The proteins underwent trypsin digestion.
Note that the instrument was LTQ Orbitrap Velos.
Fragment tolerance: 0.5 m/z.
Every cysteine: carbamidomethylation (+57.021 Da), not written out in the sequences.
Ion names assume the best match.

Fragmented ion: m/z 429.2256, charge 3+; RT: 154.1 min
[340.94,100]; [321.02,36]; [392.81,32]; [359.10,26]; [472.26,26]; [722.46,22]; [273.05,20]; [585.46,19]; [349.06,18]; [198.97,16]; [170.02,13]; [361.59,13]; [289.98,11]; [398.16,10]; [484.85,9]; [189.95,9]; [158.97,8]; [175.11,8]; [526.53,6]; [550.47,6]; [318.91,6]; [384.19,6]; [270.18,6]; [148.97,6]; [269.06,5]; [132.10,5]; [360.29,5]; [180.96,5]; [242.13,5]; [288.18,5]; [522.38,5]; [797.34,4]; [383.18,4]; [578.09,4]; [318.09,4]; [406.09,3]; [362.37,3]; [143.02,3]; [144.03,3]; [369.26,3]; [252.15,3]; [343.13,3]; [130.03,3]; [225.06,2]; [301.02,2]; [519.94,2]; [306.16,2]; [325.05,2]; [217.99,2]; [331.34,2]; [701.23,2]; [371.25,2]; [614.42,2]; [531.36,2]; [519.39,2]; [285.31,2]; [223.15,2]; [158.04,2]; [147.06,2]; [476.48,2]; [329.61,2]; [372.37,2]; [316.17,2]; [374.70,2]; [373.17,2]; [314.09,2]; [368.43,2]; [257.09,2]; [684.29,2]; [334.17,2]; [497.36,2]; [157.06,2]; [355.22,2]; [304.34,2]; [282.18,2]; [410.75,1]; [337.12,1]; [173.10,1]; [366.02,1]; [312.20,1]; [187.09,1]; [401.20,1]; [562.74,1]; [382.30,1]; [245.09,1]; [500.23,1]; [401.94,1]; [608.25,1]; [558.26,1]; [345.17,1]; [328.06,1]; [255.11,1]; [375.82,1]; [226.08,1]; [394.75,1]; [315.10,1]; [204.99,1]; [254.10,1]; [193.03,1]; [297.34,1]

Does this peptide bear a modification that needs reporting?
The answer is no.

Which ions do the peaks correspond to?
175.11,y1
288.18,y2
359.10,y3
472.26,y4
585.46,y5
722.46,y6
484.85,y8^2+
550.47,y9^2+
318.09,b2
701.23,b5
289.98,a2
158.97,immonium W
360.29,y3 isotope

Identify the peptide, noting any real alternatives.
1. WMDMHLLAIR	almost certain, 99%

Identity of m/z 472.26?
It is y4 at m/z 472.26: the last 4 residues (LAIR), charge 1+.

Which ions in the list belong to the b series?
b2 and b5.